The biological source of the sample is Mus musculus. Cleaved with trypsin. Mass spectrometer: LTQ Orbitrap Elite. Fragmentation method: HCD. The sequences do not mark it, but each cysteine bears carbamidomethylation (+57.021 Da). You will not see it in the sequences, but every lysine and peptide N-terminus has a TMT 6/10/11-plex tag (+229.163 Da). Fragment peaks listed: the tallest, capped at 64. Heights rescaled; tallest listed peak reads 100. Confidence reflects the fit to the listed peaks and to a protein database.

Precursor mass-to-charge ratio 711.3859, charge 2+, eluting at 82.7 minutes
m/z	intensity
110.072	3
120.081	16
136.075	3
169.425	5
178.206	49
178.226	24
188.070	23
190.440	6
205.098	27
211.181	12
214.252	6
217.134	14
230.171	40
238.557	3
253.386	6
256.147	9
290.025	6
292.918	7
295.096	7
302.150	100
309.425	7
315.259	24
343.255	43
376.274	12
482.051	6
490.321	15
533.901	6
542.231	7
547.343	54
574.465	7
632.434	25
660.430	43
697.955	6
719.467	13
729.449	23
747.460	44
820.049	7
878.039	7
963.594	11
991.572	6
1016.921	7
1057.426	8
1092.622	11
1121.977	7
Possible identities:
1) LFGLSPFEPW: 99%
Calculated mass: 1420.7594 Da
Bonds covered: 8 of 9
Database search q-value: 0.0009
Measured neutral mass: 1420.757 Da
Peptide ends: one end was not made by the enzyme
Order not fixed by the main ion series: P6-F7
Peak assignments: 120.081 immonium F; 205.098 y1+; 230.171 whole tag; 302.150 y2+; 315.259 a1+; 343.255 b1+; 490.321 b2+; 547.343 b3+; 632.434 a4+; 660.430 b4+; 719.467 a5+; 729.449 b5-H2O+; 747.460 b5+; 991.572 b7+